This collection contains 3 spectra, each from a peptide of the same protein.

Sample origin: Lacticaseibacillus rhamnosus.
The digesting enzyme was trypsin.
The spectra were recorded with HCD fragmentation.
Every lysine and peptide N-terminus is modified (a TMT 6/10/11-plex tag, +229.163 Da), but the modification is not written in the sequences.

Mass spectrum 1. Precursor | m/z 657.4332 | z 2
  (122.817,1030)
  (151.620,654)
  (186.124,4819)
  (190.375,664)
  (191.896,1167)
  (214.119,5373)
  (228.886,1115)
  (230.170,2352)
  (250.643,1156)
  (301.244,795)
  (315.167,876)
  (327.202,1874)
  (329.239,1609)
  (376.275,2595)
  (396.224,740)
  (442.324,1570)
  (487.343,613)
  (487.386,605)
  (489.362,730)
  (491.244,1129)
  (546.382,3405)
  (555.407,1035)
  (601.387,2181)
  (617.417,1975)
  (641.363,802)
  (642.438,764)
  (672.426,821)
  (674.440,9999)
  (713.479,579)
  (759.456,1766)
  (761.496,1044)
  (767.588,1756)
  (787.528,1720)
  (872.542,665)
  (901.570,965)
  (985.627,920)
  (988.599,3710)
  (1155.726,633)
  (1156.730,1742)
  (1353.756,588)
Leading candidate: VLISAPAGK
Assignment confidence: confident
Peak assignments: tag ion = 230.17; a1 = 301.24; b1 = 329.24; y1 = 376.28; b2 = 442.32; b3 = 555.41; y4 = 601.39; b4 = 642.44; y5 = 672.43; b5 = 713.48; y6 = 759.46; y7 = 872.54; y8 = 985.63

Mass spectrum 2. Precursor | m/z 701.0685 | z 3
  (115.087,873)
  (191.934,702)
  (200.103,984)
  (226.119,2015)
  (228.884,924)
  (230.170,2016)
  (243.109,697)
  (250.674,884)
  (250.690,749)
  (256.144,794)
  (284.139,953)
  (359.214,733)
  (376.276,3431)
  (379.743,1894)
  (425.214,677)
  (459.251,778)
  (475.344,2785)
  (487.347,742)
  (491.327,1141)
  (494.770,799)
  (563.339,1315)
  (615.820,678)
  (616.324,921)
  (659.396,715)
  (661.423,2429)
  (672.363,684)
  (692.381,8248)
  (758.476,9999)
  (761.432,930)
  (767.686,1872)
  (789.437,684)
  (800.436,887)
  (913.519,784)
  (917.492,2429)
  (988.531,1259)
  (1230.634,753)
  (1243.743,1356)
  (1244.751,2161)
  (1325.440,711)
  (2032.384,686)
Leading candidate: VYAEPQAQNIPWVK
Assignment confidence: confident
Peak assignments: internal QA = 200.10; internal PQ = 226.12; tag ion = 230.17; internal QN = 243.11; internal PW-CO = 256.14; internal PW = 284.14; y1 = 376.28; y4++ = 379.74; internal PQAQ = 425.21; y2 = 475.34; b3 = 563.34; y3 = 661.42; b4 = 692.38; y4 = 758.48; b5 = 789.44; b6 = 917.49; b7 = 988.53; b9 = 1230.63

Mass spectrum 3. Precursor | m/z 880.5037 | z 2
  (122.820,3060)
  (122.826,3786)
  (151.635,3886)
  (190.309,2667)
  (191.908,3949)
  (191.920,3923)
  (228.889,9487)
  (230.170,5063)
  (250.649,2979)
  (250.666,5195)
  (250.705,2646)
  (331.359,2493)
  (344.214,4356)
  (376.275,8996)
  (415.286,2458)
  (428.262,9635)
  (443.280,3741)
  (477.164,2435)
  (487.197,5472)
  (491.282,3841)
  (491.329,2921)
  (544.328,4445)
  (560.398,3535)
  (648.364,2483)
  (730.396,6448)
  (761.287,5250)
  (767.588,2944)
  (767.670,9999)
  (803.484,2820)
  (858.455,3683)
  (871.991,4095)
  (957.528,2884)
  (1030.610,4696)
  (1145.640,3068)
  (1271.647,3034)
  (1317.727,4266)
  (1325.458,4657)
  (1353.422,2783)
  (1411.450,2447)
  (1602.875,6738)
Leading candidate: NVTADQVNEAIK
Assignment confidence: confident
Peak assignments: tag ion = 230.17; b1 = 344.21; y1 = 376.28; a2 = 415.29; b2 = 443.28; b3 = 544.33; y3 = 560.40; b5 = 730.40; y5 = 803.48; b6 = 858.46; parent-NH3++ = 871.99; b7 = 957.53; y7 = 1030.61; y8 = 1145.64; b10 = 1271.65; y10 = 1317.73

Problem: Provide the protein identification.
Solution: Glyceraldehyde-3-phosphate dehydrogenase (gap, A0A0E3CRJ7).

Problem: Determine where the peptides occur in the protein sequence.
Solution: VYAEPQAQNIPWVK (78-91), VLISAPAGK (122-130), NVTADQVNEAIK (257-268).

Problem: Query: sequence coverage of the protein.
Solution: The sequence coverage is 35 of 340 residues, equal to 10%.